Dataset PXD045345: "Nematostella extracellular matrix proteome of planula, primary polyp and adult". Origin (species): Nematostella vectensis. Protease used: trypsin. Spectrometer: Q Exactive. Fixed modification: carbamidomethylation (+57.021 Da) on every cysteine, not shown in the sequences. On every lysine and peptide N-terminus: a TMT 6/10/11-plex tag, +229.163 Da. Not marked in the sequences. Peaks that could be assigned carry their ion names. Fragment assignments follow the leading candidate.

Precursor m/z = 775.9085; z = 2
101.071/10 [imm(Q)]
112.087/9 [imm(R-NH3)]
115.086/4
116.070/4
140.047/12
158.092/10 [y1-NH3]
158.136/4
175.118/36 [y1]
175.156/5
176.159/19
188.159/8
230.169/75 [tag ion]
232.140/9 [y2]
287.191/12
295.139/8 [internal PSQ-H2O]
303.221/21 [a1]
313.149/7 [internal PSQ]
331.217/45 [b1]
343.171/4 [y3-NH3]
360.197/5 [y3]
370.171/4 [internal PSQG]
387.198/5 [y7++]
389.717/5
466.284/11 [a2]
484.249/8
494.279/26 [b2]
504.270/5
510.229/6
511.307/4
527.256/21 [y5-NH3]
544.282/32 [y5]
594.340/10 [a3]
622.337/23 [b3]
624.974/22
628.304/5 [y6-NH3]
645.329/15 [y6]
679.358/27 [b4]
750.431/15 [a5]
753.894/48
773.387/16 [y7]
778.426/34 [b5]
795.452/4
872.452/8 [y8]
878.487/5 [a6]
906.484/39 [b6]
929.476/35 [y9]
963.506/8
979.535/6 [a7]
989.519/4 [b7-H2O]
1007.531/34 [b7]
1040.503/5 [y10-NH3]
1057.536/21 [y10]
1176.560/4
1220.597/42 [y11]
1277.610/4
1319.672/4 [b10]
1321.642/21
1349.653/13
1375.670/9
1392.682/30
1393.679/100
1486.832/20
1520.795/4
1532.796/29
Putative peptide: TYQGVQTPSQGR [confident]
Modified residues: only the fixed ones; Calculated mass: 1549.8052 Da; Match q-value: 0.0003; From protein: Phosphatidylinositol-3,4,5-trisphosphate 3-phosphatase (NEMVEDRAFT_v1g87652, A7RN45); Protein positions: 190-201; Organism: Nematostella vectensis; Neutral mass: 1549.802 Da; Residues the ladder does not order: P8-S9